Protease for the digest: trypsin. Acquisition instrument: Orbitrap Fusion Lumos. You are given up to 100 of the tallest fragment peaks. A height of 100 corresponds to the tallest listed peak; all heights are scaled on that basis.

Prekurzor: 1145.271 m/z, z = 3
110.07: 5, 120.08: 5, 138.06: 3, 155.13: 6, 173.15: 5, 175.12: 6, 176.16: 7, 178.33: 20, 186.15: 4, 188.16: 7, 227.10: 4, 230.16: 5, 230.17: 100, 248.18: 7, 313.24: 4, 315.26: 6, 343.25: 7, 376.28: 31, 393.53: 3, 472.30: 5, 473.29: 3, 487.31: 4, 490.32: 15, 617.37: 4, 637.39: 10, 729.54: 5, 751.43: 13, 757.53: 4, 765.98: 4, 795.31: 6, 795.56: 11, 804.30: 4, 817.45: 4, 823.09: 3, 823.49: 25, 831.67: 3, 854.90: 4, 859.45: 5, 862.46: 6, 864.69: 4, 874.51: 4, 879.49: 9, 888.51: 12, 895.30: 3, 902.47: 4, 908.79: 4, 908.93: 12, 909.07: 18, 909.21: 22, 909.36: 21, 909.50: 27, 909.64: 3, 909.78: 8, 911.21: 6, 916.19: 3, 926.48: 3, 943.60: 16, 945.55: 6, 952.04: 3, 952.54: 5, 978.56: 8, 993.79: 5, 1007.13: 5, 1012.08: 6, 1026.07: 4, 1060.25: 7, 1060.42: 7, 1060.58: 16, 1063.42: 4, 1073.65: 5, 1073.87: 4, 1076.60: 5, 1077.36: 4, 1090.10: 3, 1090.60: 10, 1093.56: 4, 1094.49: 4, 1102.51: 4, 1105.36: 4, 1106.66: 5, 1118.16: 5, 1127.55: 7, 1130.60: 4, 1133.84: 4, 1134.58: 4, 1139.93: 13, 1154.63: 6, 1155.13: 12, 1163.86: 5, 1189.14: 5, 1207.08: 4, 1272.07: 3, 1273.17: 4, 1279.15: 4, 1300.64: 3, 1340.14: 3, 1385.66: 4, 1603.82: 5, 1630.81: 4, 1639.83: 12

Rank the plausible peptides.
[TMT6plex]-LGK[TMT6plex]ADETK[TMT6plex]DEQFEQC[Methylthio]VQNFNK[TMT6plex] (99%)

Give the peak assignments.
376.28 y1 +K[TMT6plex]
490.32 y2 +N
637.39 y3 +F
751.43 y4 +N
879.49 y5 +Q
978.56 y6 +V
1127.55 y7 +C[Methylthio]
343.25 b1 +[TMT6plex]-L
757.53 b3 +GK[TMT6plex]
943.60 b5 +AD
472.30 b5(2+)
765.98 b8(2+) +ETK[TMT6plex]
823.49 b9(2+) +D
952.04 b11(2+) +EQ
1090.10 b13(2+) +FE
473.29 y2-NH3
862.46 y5-NH3
315.26 a1
729.54 a3
120.08 F immonium
230.17 cleaved tag
952.54 b11(2+) 13C

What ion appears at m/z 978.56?
The annotation at m/z 978.56 is y6, which stands for the last 6 residues (VQNFNK), charge 1+.